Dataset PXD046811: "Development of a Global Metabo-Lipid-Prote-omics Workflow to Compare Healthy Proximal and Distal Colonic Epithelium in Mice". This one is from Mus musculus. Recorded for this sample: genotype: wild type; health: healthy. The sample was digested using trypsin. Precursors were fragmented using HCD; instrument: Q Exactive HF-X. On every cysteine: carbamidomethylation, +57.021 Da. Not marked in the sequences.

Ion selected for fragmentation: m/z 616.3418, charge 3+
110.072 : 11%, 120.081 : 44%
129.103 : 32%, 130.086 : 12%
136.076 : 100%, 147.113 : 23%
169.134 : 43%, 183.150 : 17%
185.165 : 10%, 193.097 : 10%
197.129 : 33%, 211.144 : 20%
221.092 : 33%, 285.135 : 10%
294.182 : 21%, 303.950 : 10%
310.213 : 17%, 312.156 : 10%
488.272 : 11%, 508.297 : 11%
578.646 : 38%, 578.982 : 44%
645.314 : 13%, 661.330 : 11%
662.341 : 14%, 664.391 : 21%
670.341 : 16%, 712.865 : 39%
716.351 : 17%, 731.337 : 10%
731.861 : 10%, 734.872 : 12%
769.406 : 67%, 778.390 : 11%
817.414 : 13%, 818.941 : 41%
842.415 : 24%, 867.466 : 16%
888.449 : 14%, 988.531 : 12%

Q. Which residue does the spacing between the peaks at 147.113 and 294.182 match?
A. The gap is 147.069, which matches phenylalanine (F), residue mass 147.068.

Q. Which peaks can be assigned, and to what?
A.
- 147.113: y1 +K
- 294.182: y2 +F
- 662.341: y10 2+
- 712.865: y11 2+ +T
- 769.406: y12 2+ +L
- 818.941: y13 2+ +V
- 867.466: y14 2+ +P
- 578.646: y14 3+
- 211.144: b2 +LP
- 310.213: b3 +V
- 129.103: y1-H2O
- 130.086: y1-NH3
- 183.150: a2
- 120.081: imm F
- 578.982: y14 3+ M+1

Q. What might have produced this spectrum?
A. LPVLTCTLQLREEFK
ID confidence: confident, 99%
Looks chimeric with: FHVNFAVGQDDGADVAFHFNPR (4+), giving b2 285.135, b5 645.314, y5 670.341, b6 716.351, y6 817.414, y7 888.449